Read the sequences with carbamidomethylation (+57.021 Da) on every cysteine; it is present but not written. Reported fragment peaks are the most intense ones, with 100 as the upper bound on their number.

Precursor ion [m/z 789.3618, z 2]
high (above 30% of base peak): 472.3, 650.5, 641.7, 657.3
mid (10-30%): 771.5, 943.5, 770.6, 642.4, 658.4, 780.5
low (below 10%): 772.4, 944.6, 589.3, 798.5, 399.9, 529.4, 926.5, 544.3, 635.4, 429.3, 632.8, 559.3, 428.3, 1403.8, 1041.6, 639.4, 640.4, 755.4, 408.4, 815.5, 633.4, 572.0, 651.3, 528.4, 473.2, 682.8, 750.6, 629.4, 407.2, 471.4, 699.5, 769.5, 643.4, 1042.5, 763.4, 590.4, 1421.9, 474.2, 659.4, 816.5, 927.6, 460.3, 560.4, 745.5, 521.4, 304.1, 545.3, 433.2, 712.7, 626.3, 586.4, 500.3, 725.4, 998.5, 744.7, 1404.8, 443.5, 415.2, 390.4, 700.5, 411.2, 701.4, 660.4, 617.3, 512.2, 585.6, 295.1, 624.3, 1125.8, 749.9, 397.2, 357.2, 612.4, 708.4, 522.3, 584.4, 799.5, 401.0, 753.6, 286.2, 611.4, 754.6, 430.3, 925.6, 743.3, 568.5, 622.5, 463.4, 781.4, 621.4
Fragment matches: y2 at 304.1, y3 at 460.3, y4 at 589.3, y6 at 815.5, y6²⁺ at 408.4, y8 at 943.5, y8²⁺ at 472.3, y10²⁺ at 586.4, y11²⁺ at 650.5, b3 at 407.2, b5 at 635.4, b7 at 763.4, b12 at 1403.8, y6-NH3 at 798.5, y8-NH3 at 926.5, y9-NH3 at 1041.6, y11-H2O²⁺ at 641.7, b7-H2O at 745.5, parent-H2O²⁺ at 780.5, y4 13C at 590.4, y6-NH3 13C at 799.5, y6 13C at 816.5, y8-NH3 13C at 927.6, y8 13C at 944.6, y9-NH3 13C at 1042.5, b12 13C at 1404.8
ID: YDQIDGAPEERER
ID confidence: 0.99
Lower-ranked matches: n/a
Mods: none; Theoretical neutral mass: 1576.7118 Da; Matched intensity: 52%; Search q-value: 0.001; From protein: Elongation factor Tu (tuf, P33166); Location: 48-60; Precursor neutral mass: 1576.709 Da; Termini: one end was not made by the enzyme; Order not shown by the fragments: Y1-D2, I4-D5, G6-A7, P8-E9

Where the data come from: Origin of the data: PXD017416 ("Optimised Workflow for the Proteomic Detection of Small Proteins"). The sample derives from Bacillus subtilis subsp. subtilis str. 168. Conditions of this sample: strain: 168 trp+; material: cells (intracellular proteins); extract: Arg-C digest; method: LTQ Orbitrap Elite, CID. Fragment ions were generated by CID. The fragment scans are low resolution (about ±0.5 m/z).